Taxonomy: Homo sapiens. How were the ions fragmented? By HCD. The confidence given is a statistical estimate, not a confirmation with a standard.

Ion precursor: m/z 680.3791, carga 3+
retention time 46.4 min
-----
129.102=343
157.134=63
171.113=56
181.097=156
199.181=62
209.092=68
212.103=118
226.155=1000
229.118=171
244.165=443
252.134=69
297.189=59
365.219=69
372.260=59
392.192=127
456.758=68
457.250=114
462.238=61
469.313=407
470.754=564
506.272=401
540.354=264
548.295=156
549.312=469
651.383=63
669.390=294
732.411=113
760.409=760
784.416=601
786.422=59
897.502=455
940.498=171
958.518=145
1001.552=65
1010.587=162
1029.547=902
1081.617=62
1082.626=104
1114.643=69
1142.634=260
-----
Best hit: (-17.03)-QPALRPNPTAILDEAPKPK
Estimated confidence: 99%
Modifications: cyclisation to pyroglutamate on the N-terminus | Molecular formula: C92H151N25O27 | Mass error: -2.8 ppm | Matched intensity: 90% | Bond coverage: 12 of 18 | Taxon: Homo sapiens
Assigned peaks:
  226.155 y2-18
  1029.547 b10
  760.409 b7
  784.416 y7
  470.754 b9-18^2
  549.312 b5
  897.502 y8
  244.165 y2
  469.313 y4
  506.272 b10-18^2
  129.102 y1-18
  669.390 y6
  540.354 y5
  1142.634 b11
  229.118 LD internal
  940.498 b9-18
  1010.587 y9
  181.097 a2
  958.518 b9
  212.103 PN internal
  732.411 a7
  252.134 a3
  1114.643 a11
  209.092 b2
  1001.552 a10
  651.383 y6-18
  1081.617 y10
  372.260 y3
  297.189 APK internal